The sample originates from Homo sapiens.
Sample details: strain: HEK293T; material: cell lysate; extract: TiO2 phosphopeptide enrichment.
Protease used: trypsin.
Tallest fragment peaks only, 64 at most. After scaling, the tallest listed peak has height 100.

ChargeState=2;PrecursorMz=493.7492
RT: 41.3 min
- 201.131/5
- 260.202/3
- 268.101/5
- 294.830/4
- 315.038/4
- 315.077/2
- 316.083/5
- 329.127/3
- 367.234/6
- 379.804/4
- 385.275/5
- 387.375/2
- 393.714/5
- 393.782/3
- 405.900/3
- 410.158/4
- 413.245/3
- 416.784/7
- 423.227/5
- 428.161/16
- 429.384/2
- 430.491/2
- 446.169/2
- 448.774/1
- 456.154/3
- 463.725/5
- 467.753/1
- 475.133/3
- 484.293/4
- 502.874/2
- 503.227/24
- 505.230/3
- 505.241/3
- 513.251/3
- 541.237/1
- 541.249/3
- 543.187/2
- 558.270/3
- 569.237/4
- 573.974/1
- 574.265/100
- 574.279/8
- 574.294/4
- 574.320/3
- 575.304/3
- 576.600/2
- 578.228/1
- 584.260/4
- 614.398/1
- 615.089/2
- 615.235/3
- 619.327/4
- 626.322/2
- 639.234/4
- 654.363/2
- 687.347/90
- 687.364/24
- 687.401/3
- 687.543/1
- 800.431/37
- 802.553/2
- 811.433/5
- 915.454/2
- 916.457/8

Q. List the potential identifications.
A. ADLIAY[Phospho]LK 99%

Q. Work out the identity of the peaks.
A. y2 (260.202), int AY[Phospho] (315.077), b4 (413.245), int IAY[Phospho] (428.161), y3 (503.227), y4 (574.265), y5 (687.347), y6 (800.431), y7 (915.454)